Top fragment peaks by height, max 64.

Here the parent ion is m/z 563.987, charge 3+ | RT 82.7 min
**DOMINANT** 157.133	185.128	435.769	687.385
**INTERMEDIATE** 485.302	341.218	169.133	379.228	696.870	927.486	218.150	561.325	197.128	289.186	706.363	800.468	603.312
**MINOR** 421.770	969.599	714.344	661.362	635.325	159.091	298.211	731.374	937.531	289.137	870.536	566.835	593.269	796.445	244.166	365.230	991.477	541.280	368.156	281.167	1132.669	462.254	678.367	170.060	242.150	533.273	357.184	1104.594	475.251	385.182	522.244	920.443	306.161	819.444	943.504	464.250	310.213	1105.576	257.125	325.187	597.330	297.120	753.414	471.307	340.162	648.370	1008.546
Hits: {"AIIAGAGGAAHLPGMIAAK": 0.99}
Modifications: none
Chemical formula: C75H128N22O20S
Calculated mass: 1688.9396 Da
Explained intensity: 36%
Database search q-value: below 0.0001
Protein match: N5-carboxyaminoimidazole ribonucleotide mutase (purE, Q1LR35)
Location: 64-82
Fragment assignments: 218.15 [y2], 289.19 [y3], 687.39 [y7], 800.47 [y8], 937.53 [y9], 1008.55 [y10], 597.33 [y13 2+], 661.36 [y15 2+], 696.87 [y16 2+], 185.13 [b2], 298.21 [b3], 753.41 [b10], 157.13 [a2], 242.15 [internal-IAG], 257.13 [internal-AGAG], 541.28 [internal-PGMIAA]

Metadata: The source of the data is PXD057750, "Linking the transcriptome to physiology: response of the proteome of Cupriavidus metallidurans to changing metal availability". The sample was taken from Cupriavidus metallidurans CH34. Conditions of this sample: medium: Tris-buffered mineral salt medium with sodium gluconate. Cleavage enzyme: trypsin. The fragmentation method was HCD, and the measurements were made on Orbitrap Exploris 480.